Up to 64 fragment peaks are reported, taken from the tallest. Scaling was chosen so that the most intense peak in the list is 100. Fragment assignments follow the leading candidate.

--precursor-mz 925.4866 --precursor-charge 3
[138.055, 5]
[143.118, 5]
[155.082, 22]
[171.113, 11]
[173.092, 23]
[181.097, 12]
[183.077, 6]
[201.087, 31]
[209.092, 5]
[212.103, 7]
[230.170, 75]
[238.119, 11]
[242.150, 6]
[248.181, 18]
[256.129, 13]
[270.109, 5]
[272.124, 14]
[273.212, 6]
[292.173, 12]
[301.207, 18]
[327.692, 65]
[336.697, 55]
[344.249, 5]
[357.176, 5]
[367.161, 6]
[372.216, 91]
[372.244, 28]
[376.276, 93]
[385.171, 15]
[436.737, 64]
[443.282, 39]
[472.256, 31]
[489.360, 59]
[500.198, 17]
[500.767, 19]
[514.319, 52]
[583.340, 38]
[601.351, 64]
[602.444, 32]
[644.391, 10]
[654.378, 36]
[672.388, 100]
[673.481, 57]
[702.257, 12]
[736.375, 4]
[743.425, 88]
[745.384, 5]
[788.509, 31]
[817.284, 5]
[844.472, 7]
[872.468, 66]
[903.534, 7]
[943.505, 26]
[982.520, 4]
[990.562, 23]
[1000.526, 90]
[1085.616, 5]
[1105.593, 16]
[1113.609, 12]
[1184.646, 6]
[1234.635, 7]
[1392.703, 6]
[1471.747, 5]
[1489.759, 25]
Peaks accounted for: GI-28 internal 143.118; PG internal 155.082; GI internal 171.113; AT internal 173.092; AE-18 internal 183.077; AE internal 201.087; intact tag 230.170; TPG-18 internal 238.119; AGI internal 242.150; TPG internal 256.129; AAE internal 272.124; a1 273.212; b1 301.207; a2 344.249; TPGT internal 357.176; b2 372.244; y1 376.276; PGTE internal 385.171; b3 443.282; y2 489.360; PGTED internal 500.198; b4 514.319; b5-18 583.340; b5 601.351; y3 602.444; a6 644.391; b6-18 654.378; b6 672.388; y4 673.481; y12-18^2+ 736.375; b7 743.425; y12^2+ 745.384; y5 788.509; a8 844.472; b8 872.468; y6 903.534; b9 943.505; b10-18 982.520; y7 990.562; b10 1000.526; a11 1085.616; y8 1105.593; b11 1113.609; b12 1184.646; y9 1234.635; y11 1392.703; y12-18 1471.747; y12 1489.759
Call: (tmt)-AAAASAAEAGIATPGTEDSDDALLK(tmt) (99%)
Calculated mass: 2773.4387 Da | Precursor error: -0.3 ppm | Intensity explained: 76% | Backbone bonds with an ion: 23 of 24 | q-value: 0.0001 | Source protein: 26S proteasome non-ATPase regulatory subunit 4 (Psmd4, O35226) | Protein's organism: Mus musculus | Observed mass: 2773.438 Da

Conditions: The specimen is from Mus musculus. Mice were colonized from birth with the minimal microbiota Oligo-MM with or without Extibacter muris and fed a low-fat or high-fat diet for eight weeks. Liver proteomes were measured by TMT-labelled untargeted proteomics to assess the effect of E. muris colonization. Recorded for this sample: material: liver. The proteins underwent trypsin digestion. Acquisition was done on Q Exactive HF.